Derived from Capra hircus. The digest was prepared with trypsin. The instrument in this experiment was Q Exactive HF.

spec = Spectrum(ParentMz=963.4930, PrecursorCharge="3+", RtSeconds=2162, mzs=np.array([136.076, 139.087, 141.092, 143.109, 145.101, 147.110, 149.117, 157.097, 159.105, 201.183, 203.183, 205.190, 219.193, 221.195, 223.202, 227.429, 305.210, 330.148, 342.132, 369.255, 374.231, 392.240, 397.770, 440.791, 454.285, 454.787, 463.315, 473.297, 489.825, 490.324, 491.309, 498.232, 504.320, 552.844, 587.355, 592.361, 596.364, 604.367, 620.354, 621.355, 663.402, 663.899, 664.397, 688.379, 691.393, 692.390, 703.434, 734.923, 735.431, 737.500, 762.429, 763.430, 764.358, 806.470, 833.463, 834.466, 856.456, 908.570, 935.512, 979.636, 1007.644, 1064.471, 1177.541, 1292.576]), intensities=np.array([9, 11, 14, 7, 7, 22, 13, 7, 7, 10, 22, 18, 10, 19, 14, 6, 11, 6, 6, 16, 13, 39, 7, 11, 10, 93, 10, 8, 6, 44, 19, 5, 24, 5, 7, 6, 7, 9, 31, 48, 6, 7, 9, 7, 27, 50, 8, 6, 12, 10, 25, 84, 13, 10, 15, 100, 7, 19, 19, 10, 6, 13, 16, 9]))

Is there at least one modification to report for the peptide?
Yes. Present: an iTRAQ 8-plex tag on the N-terminus and an iTRAQ 8-plex tag on K1.

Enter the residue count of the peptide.
A total of 20 residues.

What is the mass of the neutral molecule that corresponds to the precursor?
Result 2887.457 Da; calc: (m/z − 1.00728) × 3.

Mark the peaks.
Imm-Y: 136.076
cleaved tag: 305.210
b1++: 369.255
b2++: 397.770
b3++: 454.787
b4++: 504.320
b5++: 552.844
b6-H2O++: 587.355
b6++: 596.364
b8++: 734.923
b1: 737.500
y6: 764.358
b10++: 856.456
b3: 908.570
a4: 979.636
b4: 1007.644
y9: 1064.471
y10: 1177.541
y11: 1292.576

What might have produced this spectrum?
[+304.2054]-K[+304.2054]GNVPSYNQDLGQDRPEDFT, confident

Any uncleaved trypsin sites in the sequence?
1; cleavage was missed after K1.

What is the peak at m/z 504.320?
That's b4++ at m/z 504.320, in other words the first 4 residues (KGNV), charge 2+.